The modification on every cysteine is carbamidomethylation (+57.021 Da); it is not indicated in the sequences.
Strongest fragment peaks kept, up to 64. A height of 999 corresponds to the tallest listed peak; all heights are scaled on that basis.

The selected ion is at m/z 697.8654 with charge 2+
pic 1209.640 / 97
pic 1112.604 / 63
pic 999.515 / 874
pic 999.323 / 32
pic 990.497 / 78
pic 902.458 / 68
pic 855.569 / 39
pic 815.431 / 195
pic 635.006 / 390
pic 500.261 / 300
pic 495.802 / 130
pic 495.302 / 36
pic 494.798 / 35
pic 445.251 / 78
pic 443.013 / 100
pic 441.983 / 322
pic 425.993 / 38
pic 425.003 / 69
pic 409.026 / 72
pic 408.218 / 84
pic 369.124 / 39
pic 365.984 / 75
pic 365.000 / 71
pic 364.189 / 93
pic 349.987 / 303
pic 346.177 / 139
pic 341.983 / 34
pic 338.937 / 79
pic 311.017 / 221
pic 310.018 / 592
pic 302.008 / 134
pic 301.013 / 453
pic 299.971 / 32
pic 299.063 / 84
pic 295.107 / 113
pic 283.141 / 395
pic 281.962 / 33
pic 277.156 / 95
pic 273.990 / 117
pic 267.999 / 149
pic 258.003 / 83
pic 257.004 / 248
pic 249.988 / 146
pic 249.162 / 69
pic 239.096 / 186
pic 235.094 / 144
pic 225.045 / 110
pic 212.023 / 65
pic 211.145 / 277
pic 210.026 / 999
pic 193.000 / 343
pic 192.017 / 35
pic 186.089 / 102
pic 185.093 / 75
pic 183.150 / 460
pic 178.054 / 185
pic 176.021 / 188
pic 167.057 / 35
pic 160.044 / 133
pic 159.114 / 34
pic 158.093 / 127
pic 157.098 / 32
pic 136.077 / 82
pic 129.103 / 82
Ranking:
#1 NAPIPSPNAASVEK (fairly high)
Modified residues: none
Mass error: -2.8 ppm
Precursor neutral mass: 1393.716 Da
Order not shown by the fragments: N1-A2, P7-K14
Identified fragments:
ion	m/z
y1-H2O	129.103
a2	158.093
b2	186.089
b3	283.141
y8 2+	408.218
y10 2+	500.261
y8	815.431
y9	902.458
y10	999.515
y11	1112.604
y12	1209.640

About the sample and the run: Protein digestion was performed with trypsin. The experiment used Q Exactive as its mass spectrometer.